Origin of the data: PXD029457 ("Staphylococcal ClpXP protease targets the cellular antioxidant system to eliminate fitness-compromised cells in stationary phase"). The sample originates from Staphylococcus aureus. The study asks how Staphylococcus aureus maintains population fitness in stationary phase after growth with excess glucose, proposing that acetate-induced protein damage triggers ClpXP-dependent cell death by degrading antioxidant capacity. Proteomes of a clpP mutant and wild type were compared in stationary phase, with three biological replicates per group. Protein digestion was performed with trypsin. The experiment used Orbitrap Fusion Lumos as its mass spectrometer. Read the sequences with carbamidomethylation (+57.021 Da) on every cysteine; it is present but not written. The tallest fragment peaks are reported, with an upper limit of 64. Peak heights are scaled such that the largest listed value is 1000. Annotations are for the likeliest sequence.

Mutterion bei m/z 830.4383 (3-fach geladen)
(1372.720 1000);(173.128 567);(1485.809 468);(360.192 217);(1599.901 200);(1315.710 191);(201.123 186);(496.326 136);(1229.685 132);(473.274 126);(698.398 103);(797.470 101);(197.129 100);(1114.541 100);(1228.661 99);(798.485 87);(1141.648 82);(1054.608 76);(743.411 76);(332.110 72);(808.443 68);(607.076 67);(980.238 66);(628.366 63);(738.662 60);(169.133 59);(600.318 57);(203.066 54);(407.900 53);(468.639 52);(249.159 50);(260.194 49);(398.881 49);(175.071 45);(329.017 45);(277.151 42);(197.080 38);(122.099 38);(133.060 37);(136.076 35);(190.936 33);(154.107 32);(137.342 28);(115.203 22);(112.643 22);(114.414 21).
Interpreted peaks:
ion	m/z
y2 +LK	260.19
y4 +HV	496.33
y6 +AM	698.40
y7 +V	797.47
y10 +GSI	1054.61
y11 +S	1141.65
y12 +S	1228.66
y13 +S	1315.71
y14 +G	1372.72
y15 +L	1485.81
y15(2+)	743.41
b2 +SL	201.12
a2	173.13
PV-CO internal	169.13
SS internal	175.07
PV internal	197.13
SD internal	203.07
SDE internal	332.11
PVY internal	360.19
PVYI internal	473.27
imm. Y	136.08
Top candidate: SLSDEPVYILGSSSGSIVAMHVLK
Match probability: 0.90
Formula: C110H181N27O36S; Monoisotopic mass: 2488.2883 Da; Explained intensity: 72%; Bonds covered: 11 of 23; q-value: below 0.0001; Taxon: Staphylococcus aureus; Order not fixed by the main ion series: S1-L2, S3-I9, G15-I17, A19-M20, H21-V22, L23-K24